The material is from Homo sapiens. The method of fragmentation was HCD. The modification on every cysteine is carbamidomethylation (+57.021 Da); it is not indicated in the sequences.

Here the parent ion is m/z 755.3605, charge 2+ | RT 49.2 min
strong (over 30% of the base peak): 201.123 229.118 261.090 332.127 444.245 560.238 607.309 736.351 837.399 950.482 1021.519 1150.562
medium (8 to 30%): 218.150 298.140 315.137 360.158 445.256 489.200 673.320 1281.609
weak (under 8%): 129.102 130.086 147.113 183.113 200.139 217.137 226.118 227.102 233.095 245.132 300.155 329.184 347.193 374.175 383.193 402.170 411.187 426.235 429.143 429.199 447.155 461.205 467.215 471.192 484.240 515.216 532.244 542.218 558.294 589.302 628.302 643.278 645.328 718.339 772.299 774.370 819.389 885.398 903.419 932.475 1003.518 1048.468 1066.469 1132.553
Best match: DLMEALTEYPEAK
Match confidence: 99%
PTMs: none; Chemical formula: C66H104N14O24S; Calculated monoisotopic mass: 1508.7069 Da; Error: -0.3 ppm; Matched intensity: 89%; Cleavages seen: 11 of 12; Protein's organism: Homo sapiens; Order not fixed by the main ion series: D1-L2
Peaks accounted for: 129.102 = y1-H2O | 130.086 = y1-NH3 | 147.113 = y1 | 200.139 = y2-H2O | 201.123 = a2 | 217.137 = LM-CO internal | 218.150 = y2 | 227.102 = PE internal | 229.118 = b2 | 233.095 = ME-CO internal | 245.132 = LM internal | 261.090 = ME internal | 298.140 = PEA internal | 329.184 = y3-H2O | 332.127 = MEA internal | 347.193 = y3 | 360.158 = b3 | 374.175 = LME internal | 426.235 = y4-H2O | 444.245 = y4 | 461.205 = a4 | 471.192 = b4-H2O | 489.200 = b4 | 532.244 = a5 | 560.238 = b5 | 589.302 = y5-H2O | 607.309 = y5 | 645.328 = a6 | 673.320 = b6 | 718.339 = y6-H2O | 736.351 = y6 | 774.370 = b7 | 819.389 = y7-H2O | 837.399 = y7 | 885.398 = b8-H2O | 903.419 = b8 | 932.475 = y8-H2O | 950.482 = y8 | 1003.518 = y9-H2O | 1021.519 = y9 | 1048.468 = b9-H2O | 1066.469 = b9 | 1132.553 = y10-H2O | 1150.562 = y10 | 1281.609 = y11